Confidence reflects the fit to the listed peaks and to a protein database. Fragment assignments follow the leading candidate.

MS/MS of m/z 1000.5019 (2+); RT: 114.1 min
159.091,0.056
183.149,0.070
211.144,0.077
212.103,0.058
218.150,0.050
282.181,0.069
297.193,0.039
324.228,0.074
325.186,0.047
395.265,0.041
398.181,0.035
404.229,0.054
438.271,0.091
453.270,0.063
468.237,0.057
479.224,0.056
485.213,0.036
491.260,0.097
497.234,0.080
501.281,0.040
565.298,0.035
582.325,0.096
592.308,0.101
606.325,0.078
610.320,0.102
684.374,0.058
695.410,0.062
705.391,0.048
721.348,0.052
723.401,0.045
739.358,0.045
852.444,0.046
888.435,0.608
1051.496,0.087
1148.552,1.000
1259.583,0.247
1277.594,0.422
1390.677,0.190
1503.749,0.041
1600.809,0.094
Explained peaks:
- 218.150: y2
- 404.229: y3
- 491.260: y4
- 888.435: y7
- 1051.496: y8
- 1148.552: y9
- 1277.594: y10
- 1390.677: y11
- 1503.749: y12
- 1600.809: y13
- 497.234: b6
- 610.320: b7
- 723.401: b8
- 852.444: b9
- 1259.583: y10-18
- 479.224: b6-18
- 592.308: b7-18
- 705.391: b8-18
- 582.325: a7
- 695.410: a8
- 183.149: internal PL-28
- 211.144: internal PL
- 212.103: internal PN
- 324.228: internal PLL
- 325.186: internal GGPL
- 398.181: internal PNW
- 453.270: internal PLLE
- 485.213: internal PNWS
- 159.091: imm. W
Candidate sequences:
- IGN(deam)GGPLLEPYPNWSWAK - probable
Monoisotopic mass: 1998.9840 Da
Share of listed intensity explained: 87%
Cleavages seen: 10 of 17
Taxon: Apis mellifera

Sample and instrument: The sample derives from Apis mellifera. Sample details: material: crude venom. Proteolysis: trypsin. The mass spectrometer was Q Exactive HF-X.